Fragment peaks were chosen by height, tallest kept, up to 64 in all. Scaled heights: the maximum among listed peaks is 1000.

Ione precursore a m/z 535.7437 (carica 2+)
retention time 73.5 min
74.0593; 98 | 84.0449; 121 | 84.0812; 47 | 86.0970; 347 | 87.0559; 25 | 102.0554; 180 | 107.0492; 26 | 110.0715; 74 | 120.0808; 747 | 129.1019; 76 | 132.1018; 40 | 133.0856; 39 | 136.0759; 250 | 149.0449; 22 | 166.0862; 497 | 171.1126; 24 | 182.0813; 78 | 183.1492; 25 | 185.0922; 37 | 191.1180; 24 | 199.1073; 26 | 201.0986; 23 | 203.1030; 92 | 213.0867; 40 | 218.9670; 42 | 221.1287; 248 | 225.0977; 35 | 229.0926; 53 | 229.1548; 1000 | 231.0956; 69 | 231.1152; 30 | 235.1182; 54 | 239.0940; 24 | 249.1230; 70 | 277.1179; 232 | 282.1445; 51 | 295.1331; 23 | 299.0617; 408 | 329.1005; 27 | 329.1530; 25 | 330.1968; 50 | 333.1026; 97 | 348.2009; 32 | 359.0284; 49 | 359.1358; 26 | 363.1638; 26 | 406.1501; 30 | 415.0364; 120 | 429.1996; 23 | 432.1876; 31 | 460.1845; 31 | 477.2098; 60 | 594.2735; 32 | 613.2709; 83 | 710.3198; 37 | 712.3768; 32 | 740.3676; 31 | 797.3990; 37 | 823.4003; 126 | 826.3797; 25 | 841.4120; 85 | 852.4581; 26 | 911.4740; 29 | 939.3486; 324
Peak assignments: y1 = 166.0862 | y2 = 295.1331 | y5 = 594.2735 | b2 = 249.1230 | b3 = 363.1638 | b4 = 477.2098 | y2-H2O = 277.1179 | b2-H2O = 231.1152 | b4-NH3 = 460.1845 | a1 = 74.0593 | a2 = 221.1287 | PTTE internal = 429.1996 | imm(E-H2O) = 84.0449 | imm(N) = 87.0559 | imm(E) = 102.0554 | imm(F) = 120.0808
Possible peptides:
* TFNNPTTEF, secure
Mods: none
Chemical formula: C48H67N11O17
Calculated mass: 1069.4716 Da
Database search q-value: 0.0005

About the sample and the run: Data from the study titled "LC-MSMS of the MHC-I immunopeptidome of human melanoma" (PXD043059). Sample source (organism): Homo sapiens. Experimental condition: extract: MHC class I immunoprecipitated peptides. No protease was added before measurement. Spectrometer: orbitrap.